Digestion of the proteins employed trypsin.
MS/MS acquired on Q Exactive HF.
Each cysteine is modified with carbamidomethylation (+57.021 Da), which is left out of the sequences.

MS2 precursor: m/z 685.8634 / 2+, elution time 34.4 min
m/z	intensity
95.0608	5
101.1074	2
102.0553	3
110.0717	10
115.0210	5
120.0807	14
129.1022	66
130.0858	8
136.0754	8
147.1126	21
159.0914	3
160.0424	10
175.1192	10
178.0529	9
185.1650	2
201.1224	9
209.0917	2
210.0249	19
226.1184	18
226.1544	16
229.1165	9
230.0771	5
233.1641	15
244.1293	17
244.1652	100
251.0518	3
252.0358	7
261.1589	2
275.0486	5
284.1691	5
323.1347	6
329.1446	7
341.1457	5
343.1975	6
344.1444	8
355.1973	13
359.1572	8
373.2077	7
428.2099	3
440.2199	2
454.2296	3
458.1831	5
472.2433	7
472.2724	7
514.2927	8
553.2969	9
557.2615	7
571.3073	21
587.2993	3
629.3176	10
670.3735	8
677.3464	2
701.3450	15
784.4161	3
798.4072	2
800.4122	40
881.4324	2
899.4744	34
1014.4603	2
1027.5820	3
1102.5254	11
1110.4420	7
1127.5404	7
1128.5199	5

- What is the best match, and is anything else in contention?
  IDDKVVNDVEPK - very strong, 99%

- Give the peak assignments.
  101.1074 [imm(K)], 102.0553 [imm(E)], 129.1022 [y1-H2O], 130.0858 [y1-NH3], 147.1126 [y1], 201.1224 [a2], 226.1544 [y2-H2O], 229.1165 [b2], 230.0771 [int ND], 244.1293 [int DK], 244.1652 [y2], 329.1446 [int VND], 343.1975 [int DKV], 344.1444 [b3], 355.1973 [y3-H2O], 359.1572 [int DDK], 373.2077 [y3], 428.2099 [int VVND], 454.2296 [b4-H2O], 458.1831 [int NDVE], 472.2433 [b4], 472.2724 [y4], 514.2927 [y9 2+], 553.2969 [b5-H2O], 571.3073 [b5], 587.2993 [y5], 629.3176 [y11 2+], 670.3735 [b6], 677.3464 [p-NH3 2+], 701.3450 [y6], 784.4161 [b7], 800.4122 [y7], 881.4324 [b8-H2O], 899.4744 [y8], 1027.5820 [y9], 1127.5404 [b10]

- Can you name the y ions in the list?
  y1, y2, y3, y4, y5, y6, y7, y8, y9 and y11.